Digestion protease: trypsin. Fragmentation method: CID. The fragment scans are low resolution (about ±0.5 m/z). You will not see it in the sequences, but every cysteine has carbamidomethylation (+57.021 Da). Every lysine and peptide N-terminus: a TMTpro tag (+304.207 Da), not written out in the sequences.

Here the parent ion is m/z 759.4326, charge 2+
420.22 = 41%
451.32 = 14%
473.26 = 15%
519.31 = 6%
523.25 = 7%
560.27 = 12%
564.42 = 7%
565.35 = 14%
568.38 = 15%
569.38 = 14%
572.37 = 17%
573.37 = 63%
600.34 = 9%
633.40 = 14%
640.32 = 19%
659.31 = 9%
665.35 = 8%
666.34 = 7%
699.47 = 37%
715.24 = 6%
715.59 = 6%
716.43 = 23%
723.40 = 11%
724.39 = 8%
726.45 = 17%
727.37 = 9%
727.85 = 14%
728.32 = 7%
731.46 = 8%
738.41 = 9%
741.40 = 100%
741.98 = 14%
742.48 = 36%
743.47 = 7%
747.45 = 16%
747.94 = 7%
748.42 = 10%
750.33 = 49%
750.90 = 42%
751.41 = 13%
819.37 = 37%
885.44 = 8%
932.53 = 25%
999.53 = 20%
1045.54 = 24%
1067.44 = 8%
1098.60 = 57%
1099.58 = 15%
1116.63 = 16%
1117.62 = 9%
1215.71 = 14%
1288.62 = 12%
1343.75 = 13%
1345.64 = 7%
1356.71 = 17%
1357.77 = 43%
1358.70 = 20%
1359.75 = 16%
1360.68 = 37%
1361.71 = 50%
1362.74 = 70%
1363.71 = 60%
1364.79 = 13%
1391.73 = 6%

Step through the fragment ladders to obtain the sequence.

Neutral precursor mass: 1516.851 Da, from m/z 759.4326 at charge 2+.

y ladder as read from the C-terminus, with water plus a proton (19.018) as the base:
y 473.26: +454.24 = a gap, left open
y 699.47: +226.21 = a gap that may be E + P, or L/I + L/I (this step gives no order)
y 885.44: +185.97 = a gap that may be W, or A + D, or E + G, or S + V (this step gives no order)
y 999.53: +114.09 = N
y 1098.60: +99.07 = V
Delta mass, final y ion to intact peptide (MH+): 419.26 = D with the terminal +304.21

Here is the b series, read from the N-terminus and starting from a proton (1.007):
b1 420.22: +419.21 = D with the terminal +304.21
b2 519.31: +99.09 = V
b3 633.40: +114.09 = N
b 819.37: +185.97 = a gap that may be W, or A + D, or E + G, or S + V (this step gives no order)
b 932.53: +113.16 = L/I
b 1045.54: +113.01 = L/I
b 1116.63: +71.09 = A
b 1215.71: +99.08 = V
b 1343.75: +128.04 = Q
What remains between the final b ion and the whole peptide (MH+, less water)? 156.10 = R

Partial sequence: DVN{185.97}LLAVQR. I and L are not distinguished.

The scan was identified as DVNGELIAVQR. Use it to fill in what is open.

185.97 = GE (calculated 186.064)
Total: 1516.853 Da calculated, 1516.851 Da from the precursor.

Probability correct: 0.99
Fragment ions: b1 (420.22), y4 (473.26), b2 (519.31), y5-H2O (568.38), b3 (633.40), y6 (699.47), precursor-H2O++ (750.33), b5 (819.37), y8 (885.44), b6 (932.53), y9 (999.53), b7 (1045.54), y10 (1098.60), b8 (1116.63), b8 13C (1117.62), b9 (1215.71), b10 (1343.75)